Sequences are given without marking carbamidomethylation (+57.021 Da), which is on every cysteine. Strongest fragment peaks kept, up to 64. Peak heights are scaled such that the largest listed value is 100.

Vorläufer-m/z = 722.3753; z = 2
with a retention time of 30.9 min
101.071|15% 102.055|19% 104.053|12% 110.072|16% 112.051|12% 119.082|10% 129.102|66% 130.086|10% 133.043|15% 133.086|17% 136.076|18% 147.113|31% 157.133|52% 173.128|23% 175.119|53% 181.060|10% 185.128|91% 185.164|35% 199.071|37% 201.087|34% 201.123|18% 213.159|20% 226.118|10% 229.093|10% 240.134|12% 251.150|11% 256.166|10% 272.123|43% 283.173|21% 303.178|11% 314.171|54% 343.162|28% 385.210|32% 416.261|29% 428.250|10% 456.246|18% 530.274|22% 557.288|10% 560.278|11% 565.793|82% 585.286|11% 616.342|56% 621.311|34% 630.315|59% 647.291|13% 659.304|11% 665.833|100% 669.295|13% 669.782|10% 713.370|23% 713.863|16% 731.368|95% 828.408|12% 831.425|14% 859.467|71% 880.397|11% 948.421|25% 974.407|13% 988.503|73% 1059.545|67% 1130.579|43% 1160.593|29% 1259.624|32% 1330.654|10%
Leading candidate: IAEAAEKDAELQR
Est. probability: 0.99
Modifications: none | Chemical formula: C60H102N18O23 | Precursor error: -0.3 ppm | Matched intensity: 68% | Bond coverage: 11 of 12 | Source protein: Ribosomal protein L13a (GL50803_0011247, A8BU75) | Location: 175-187 | Precursor neutral mass: 1442.736 Da
Assigned peaks: 665.833 is y12^2+, 731.368 is y6, 185.128 is b2, 565.793 is y10^2+, 988.503 is y8, 859.467 is y7, 1059.545 is y9, 630.315 is y11^2+, 616.342 is y5, 314.171 is b3, 175.119 is y1, 157.133 is a2, 272.123 is internal AEA, 1130.579 is y10, 621.311 is y11-H2O^2+, 201.087 is internal AE, 1259.624 is y11, 385.210 is b4, 416.261 is y3, 343.162 is internal AEAA, 530.274 is y9^2+, 102.055 is immonium E, 456.246 is b5, 713.863 is precursor-NH3^2+, 101.071 is immonium Q, 828.408 is b8, 585.286 is b6, 303.178 is y2, 1330.654 is y12, 428.250 is a5

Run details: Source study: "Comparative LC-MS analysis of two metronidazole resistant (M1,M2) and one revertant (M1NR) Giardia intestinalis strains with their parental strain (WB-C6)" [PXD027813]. In terms of species, the sample is from Giardia lamblia ATCC 50803. Sample conditions: material: trophozoite cells; medium: TYI-S-33; strain: WB-C6; genotype: parental, metronidazole sensitive. The peptides result from digestion with trypsin. The spectra come from Q Exactive Plus, and fragmentation was by HCD.